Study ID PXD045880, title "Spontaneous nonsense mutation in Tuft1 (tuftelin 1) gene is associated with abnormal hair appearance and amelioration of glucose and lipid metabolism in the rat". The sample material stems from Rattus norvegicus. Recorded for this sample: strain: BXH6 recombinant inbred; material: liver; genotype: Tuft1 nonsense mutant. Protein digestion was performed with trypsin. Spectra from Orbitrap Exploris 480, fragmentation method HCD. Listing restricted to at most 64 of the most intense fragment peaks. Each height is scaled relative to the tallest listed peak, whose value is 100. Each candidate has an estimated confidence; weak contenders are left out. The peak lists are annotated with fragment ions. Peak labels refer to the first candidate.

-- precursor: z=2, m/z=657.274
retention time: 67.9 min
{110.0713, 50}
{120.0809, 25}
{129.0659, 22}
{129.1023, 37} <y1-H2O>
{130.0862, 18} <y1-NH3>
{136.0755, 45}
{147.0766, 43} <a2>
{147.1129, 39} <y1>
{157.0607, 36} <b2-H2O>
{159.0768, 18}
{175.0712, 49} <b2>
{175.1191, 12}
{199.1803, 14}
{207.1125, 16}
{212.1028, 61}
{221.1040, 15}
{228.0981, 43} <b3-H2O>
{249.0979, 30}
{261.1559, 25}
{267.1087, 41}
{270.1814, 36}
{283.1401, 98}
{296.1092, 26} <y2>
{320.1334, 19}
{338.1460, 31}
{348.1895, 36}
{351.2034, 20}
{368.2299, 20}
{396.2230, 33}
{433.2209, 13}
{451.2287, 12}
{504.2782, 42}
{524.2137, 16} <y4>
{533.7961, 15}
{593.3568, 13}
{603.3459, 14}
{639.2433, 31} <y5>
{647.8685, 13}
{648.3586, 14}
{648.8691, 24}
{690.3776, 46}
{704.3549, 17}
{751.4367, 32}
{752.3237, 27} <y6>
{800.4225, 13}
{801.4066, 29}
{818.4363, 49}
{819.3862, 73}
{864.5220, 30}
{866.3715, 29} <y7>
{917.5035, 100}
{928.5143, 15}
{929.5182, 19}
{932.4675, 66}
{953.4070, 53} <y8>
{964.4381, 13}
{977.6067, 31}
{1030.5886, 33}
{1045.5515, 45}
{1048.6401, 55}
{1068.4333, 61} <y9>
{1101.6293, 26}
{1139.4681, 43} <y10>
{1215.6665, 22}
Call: SSADSNLDDIC(mmts)K
Reliability: 99%
Formula: C50H84N14O23S2; Cleavages seen: 9 of 11; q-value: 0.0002; Protein match: WASH complex subunit 5 (Washc5, A0A8I6AFP0); Location: 177-188; Order not shown by the fragments: D9-I10
Probable co-eluting peptide: EHALLAYTLGVK (2+), giving 267.11 (b2); 338.15 (b3); 451.23 (b4); 751.44 (y7); 864.52 (y8); 977.61 (y9); 1048.64 (y10)